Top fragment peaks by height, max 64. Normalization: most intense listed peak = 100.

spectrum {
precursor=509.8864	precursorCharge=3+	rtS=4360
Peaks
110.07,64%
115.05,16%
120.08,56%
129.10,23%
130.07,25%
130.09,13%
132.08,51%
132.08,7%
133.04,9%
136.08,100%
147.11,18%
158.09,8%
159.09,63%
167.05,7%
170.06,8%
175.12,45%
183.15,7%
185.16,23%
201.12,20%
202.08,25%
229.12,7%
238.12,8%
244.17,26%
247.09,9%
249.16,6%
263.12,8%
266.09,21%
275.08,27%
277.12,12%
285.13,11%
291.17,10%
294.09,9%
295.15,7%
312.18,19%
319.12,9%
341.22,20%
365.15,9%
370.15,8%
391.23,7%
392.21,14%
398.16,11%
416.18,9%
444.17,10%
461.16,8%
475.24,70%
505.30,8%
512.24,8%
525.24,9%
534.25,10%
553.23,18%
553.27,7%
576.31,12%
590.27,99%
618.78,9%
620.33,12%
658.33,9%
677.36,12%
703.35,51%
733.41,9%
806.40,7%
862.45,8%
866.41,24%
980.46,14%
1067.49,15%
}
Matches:
1. NC(cam)WSNYLDYHR [high, 99%]
Mods: carbamidomethylation on C2 | Theoretical neutral mass: 1526.6361 Da | Precursor error: +0.8 ppm | Bonds covered: 9 of 10 | Source protein: Cytochrome c oxidase subunit (CX6B1, E6ZGT4) | Position in protein: 29-39
Labelled peaks: [(136.08, "Y immonium"), (590.27, "y4"), (475.24, "y3"), (110.07, "H immonium"), (159.09, "W immonium"), (703.35, "y5"), (175.12, "y1"), (275.08, "b2"), (202.08, "int SN"), (866.41, "y6"), (201.12, "int LD-CO"), (312.18, "y2"), (1067.49, "y8"), (980.46, "y7"), (534.25, "y8++"), (618.78, "y9-NH3++"), (133.04, "C(cam) immonium"), (525.24, "y8-H2O++"), (365.15, "int SNY"), (247.09, "a2"), (238.12, "y3++"), (461.16, "b3"), (158.09, "y1-NH3"), (229.12, "int LD"), (295.15, "y2-NH3")]
Probable co-eluting peptide: VIQC(cam)FAETGQFPK/3 at m/z 508.92, with y1 147.11, y2 244.17, b3 341.22, y3 391.23, y5 576.31, y6 677.36, y7 806.40

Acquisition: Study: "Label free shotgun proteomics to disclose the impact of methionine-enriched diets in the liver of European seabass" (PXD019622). Taxonomy: Dicentrarchus labrax. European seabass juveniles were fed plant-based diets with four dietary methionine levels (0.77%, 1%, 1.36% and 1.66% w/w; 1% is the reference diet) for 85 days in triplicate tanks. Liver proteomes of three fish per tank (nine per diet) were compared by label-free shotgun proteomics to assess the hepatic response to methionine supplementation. Protein digestion was performed with trypsin. The experiment used Q Exactive as its mass spectrometer.